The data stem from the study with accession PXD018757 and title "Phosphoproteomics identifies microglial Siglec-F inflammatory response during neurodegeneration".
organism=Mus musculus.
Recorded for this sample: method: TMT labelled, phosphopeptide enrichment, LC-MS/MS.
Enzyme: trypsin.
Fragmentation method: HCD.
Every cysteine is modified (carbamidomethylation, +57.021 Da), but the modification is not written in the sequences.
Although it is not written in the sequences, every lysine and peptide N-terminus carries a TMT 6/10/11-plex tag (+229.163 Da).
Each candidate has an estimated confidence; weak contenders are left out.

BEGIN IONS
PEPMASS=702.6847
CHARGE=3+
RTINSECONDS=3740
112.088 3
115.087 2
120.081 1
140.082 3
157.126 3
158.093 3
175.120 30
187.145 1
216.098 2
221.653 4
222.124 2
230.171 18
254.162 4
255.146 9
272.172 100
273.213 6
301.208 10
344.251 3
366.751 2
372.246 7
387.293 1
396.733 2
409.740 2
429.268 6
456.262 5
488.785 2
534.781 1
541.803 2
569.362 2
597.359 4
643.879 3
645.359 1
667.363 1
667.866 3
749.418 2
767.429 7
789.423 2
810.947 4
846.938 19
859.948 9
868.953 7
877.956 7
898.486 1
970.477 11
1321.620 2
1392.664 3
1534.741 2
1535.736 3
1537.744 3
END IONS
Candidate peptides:
1) AAGPATSPPRAQAFS(+79.97)DPR 0.60
2) AAGPATS(+79.97)PPRAQAFSDPR 0.25
3) AAGPAT(+79.97)SPPRAQAFSDPR 0.05
Protein's organism: Mus musculus
Identified fragments (first sequence): 272.17 is y2, 175.12 is y1, 230.17 is tag ion, 301.21 is b1, 255.15 is y2-NH3, 868.95 is b16-H3PO4++, 372.25 is b2, 767.43 is b7-H2O, 429.27 is b3, 273.21 is a1, 597.36 is b5, 254.16 is y2-H2O, 158.09 is y1-NH3, 112.09 is immonium R-NH3, 344.25 is a2, 569.36 is a5, 1321.62 is y11, 120.08 is immonium F